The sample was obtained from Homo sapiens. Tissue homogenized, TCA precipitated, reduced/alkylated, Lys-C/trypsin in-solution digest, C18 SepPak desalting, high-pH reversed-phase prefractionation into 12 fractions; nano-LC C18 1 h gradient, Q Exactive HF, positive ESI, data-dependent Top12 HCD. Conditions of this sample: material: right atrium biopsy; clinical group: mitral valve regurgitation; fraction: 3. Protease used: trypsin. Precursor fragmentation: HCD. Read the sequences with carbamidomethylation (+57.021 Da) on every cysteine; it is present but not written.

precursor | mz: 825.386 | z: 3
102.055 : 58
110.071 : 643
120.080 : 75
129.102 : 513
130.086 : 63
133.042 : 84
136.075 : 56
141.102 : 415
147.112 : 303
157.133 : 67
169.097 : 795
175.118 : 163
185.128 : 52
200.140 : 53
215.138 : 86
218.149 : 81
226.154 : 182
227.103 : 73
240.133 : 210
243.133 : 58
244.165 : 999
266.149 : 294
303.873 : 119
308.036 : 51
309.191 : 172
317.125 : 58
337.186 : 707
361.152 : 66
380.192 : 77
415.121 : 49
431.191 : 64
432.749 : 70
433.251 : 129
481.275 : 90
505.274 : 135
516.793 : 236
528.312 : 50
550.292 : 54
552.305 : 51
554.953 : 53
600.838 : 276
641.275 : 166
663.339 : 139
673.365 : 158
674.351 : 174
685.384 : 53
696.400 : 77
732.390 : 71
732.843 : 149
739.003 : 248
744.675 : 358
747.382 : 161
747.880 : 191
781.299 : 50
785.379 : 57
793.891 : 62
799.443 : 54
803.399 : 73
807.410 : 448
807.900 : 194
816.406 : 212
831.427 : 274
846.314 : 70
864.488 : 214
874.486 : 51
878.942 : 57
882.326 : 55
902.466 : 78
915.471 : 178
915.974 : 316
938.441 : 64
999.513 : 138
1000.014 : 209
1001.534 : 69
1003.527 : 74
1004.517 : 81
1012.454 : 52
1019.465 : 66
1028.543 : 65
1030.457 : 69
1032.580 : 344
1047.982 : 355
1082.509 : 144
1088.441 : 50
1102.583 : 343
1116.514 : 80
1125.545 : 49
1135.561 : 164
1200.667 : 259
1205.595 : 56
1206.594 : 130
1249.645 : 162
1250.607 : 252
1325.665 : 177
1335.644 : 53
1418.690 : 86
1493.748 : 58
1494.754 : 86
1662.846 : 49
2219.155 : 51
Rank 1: IEHGYENMNHFTVNLNREEK - 0.99
Modifications: none; Chemical formula: C106H160N32O35S; Calculated monoisotopic mass: 2473.1445 Da; Explained intensity: 23%; Backbone bonds with an ion: 10 of 19; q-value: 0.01; Protein's organism: Homo sapiens; Measured neutral mass: 2473.136 Da
Peak assignments: imm(E) (102.055), imm(H) (110.071), imm(F) (120.080), y_1-H2O (129.102), y_1-NH3 (130.086), imm(Y) (136.075), y_1 (147.112), a_2 (215.138), b_2 (243.133), b_3 (380.192), y_18 3+ (744.675), y_13 2+ (816.406), y_7 (902.466), y_8 (1001.534), y_16 2+ (1019.465), y_17 2+ (1047.982), b_9 (1088.441), y_9 (1102.583), y_18 2+ (1116.514), y_10 (1249.645)